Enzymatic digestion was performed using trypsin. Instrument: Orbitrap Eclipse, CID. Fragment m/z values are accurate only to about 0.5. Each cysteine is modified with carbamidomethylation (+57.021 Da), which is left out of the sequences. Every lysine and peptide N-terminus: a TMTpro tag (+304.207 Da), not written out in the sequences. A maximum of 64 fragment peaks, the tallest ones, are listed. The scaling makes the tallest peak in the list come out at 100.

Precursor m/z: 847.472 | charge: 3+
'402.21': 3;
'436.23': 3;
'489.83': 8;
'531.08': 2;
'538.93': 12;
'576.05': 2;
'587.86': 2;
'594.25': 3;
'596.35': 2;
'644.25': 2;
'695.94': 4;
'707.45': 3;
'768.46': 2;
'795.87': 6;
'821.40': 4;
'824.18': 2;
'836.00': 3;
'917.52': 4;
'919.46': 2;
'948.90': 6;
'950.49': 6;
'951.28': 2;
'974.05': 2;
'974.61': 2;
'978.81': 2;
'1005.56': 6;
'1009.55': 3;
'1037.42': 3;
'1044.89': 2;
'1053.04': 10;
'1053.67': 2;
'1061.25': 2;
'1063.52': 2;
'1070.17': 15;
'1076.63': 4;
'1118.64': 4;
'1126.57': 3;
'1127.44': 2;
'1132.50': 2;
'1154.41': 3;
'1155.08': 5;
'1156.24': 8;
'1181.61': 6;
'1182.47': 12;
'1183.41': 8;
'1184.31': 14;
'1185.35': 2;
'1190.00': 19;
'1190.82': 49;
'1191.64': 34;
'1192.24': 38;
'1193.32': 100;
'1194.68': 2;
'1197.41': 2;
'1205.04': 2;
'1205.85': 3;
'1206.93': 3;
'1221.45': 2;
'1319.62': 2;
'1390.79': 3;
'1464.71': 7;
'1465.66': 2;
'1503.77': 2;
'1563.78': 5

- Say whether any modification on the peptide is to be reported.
  The answer is no.

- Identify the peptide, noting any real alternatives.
  1. MSALNESLAQDKLELNR: near certain, 99%

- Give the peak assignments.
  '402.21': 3 y3;
'436.23': 3 b1;
'489.83': 8 n/a;
'531.08': 2 n/a;
'538.93': 12 y6(2+);
'576.05': 2 n/a;
'587.86': 2 n/a;
'594.25': 3 b3;
'596.35': 2 y7(2+);
'644.25': 2 n/a;
'695.94': 4 y9(2+);
'707.45': 3 b4;
'768.46': 2 n/a;
'795.87': 6 y11(2+);
'821.40': 4 b5;
'824.18': 2 n/a;
'836.00': 3 n/a;
'917.52': 4 y13(2+);
'919.46': 2 n/a;
'948.90': 6 b12(2+);
'950.49': 6 b6;
'951.28': 2 n/a;
'974.05': 2 n/a;
'974.61': 2 n/a;
'978.81': 2 n/a;
'1005.56': 6 b13(2+);
'1009.55': 3 n/a;
'1037.42': 3 b7;
'1044.89': 2 n/a;
'1053.04': 10 y16(2+);
'1053.67': 2 n/a;
'1061.25': 2 n/a;
'1063.52': 2 n/a;
'1070.17': 15 b14(2+);
'1076.63': 4 y6;
'1118.64': 4 n/a;
'1126.57': 3 b15(2+);
'1127.44': 2 n/a;
'1132.50': 2 n/a;
'1154.41': 3 n/a;
'1155.08': 5 n/a;
'1156.24': 8 n/a;
'1181.61': 6 n/a;
'1182.47': 12 n/a;
'1183.41': 8 n/a;
'1184.31': 14 n/a;
'1185.35': 2 n/a;
'1190.00': 19 n/a;
'1190.82': 49 n/a;
'1191.64': 34 n/a;
'1192.24': 38 n/a;
'1193.32': 100 n/a;
'1194.68': 2 n/a;
'1197.41': 2 n/a;
'1205.04': 2 n/a;
'1205.85': 3 n/a;
'1206.93': 3 n/a;
'1221.45': 2 b9;
'1319.62': 2 n/a;
'1390.79': 3 y9;
'1464.71': 7 b11;
'1465.66': 2 b11 iso1;
'1503.77': 2 y10;
'1563.78': 5 n/a

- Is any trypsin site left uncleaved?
  The peptide has 1, after K12.

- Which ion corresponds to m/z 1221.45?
  The identity of the m/z 1221.45 peak is b9: the first 9 residues (MSALNESLA), charge 1+.

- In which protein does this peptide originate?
  Rootletin (Crocc, Q8CJ40), residues 742 to 758.

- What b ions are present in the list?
  b1, b3, b4, b5, b6, b7, b9, b11, b12, b13, b14 and b15.